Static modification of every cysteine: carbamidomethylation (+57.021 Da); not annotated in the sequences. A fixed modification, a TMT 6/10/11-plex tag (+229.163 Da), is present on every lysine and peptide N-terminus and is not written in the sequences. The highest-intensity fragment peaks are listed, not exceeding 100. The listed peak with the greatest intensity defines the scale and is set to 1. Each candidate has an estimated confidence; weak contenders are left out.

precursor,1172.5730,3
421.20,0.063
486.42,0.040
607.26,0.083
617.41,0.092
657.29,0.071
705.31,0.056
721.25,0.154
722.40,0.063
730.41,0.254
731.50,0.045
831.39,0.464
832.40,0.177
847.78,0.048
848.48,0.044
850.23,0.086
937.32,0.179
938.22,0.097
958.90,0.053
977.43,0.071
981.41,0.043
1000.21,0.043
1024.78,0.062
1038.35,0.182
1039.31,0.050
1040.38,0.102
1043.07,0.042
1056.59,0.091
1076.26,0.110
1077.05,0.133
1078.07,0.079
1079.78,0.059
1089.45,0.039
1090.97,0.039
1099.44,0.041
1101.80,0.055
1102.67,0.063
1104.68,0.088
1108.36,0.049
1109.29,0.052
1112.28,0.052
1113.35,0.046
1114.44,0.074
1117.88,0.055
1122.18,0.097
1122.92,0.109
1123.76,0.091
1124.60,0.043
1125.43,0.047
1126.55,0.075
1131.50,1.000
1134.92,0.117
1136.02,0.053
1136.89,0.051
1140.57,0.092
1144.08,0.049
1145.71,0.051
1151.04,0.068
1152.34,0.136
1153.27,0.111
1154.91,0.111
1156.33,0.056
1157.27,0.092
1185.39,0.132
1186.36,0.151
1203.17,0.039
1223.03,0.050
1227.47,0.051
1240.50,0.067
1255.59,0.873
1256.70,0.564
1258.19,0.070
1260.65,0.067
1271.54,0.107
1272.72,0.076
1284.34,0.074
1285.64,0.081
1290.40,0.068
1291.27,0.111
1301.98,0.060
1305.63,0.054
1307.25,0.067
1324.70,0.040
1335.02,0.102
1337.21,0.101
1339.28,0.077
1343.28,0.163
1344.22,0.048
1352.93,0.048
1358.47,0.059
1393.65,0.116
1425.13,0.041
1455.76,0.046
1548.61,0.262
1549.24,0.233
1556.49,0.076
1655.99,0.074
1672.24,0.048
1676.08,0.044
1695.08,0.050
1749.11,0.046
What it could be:
- QQMITPLDVPPLDYFDEVFTSENWM[Oxidation]VR (99%)
Modifications: oxidation on M25 | Molecular formula: C157[13C]4H240N35[15N]O48S2 | Calculated mass: 3514.6992 Da | Mass error: -0.6 ppm | Share of listed intensity explained: 49% | Bonds covered: 11 of 26 | Species: Saccharomyces cerevisiae
Peaks accounted for: 421.20 [y3], 607.26 [y4], 721.25 [y5], 850.23 [y6], 937.32 [y7], 1038.35 [y8], 1185.39 [y9], 977.43 [y15++], 1131.50 [y18++], 1343.28 [y22++], 1393.65 [y23++], 730.41 [b4], 831.39 [b5], 1255.59 [b9], 1548.61 [b24++], 1285.64 [y21-H2O++], 1157.27 [b18-H2O++], 722.40 [y5 iso1], 731.50 [b4 iso1], 832.40 [b5 iso1], 938.22 [y7 iso1], 1039.31 [y8 iso1], 1256.70 [b9 iso1]

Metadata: The sample analysed here came from Saccharomyces cerevisiae. Conditions of this sample: run type: fraction series; method: TMT 2-plex, multinotch SPS-MS3, Orbitrap Fusion; fraction: super-fraction 9. Fragment tolerance: 0.5 m/z.